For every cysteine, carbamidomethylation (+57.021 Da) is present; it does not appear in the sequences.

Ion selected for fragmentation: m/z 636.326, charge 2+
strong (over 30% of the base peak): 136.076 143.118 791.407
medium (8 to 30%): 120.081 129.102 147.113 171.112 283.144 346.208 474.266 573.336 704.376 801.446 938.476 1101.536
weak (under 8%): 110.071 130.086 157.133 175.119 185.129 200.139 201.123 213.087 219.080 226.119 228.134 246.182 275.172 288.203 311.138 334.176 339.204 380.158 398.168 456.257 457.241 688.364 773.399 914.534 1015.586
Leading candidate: GIYFSMVQAGAK - very high, 99%
PTMs: none
Calculated mass: 1270.6380 Da
Intensity explained: 85%
Bonds covered: 9 of 11
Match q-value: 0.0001
Organism: Mus musculus
Order not fixed by the main ion series: G1-I2, G10-A11
Peaks accounted for:
  120.081 imm. F
  129.102 y1-H2O+
  130.086 y1-NH3+
  136.076 imm. Y
  143.118 a2+
  147.113 y1+
  171.112 b2+
  200.139 y2-H2O+
  201.123 y2-NH3+
  219.080 internal SM
  228.134 internal VQ
  275.172 y3+
  283.144 internal YF-CO
  311.138 internal YF
  334.176 b3+
  346.208 y4+
  380.158 internal YFS-H2O
  398.168 internal YFS
  457.241 y5-NH3+
  474.266 y5+
  573.336 y6+
  704.376 y7+
  773.399 y8-H2O+
  791.407 y8+
  938.476 y9+
  1101.536 y10+

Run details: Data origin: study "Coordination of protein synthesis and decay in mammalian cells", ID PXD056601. Source organism: Mus musculus. Enzymatic digestion was performed using trypsin. The instrument was Orbitrap Exploris 480, and the fragmentation method was HCD.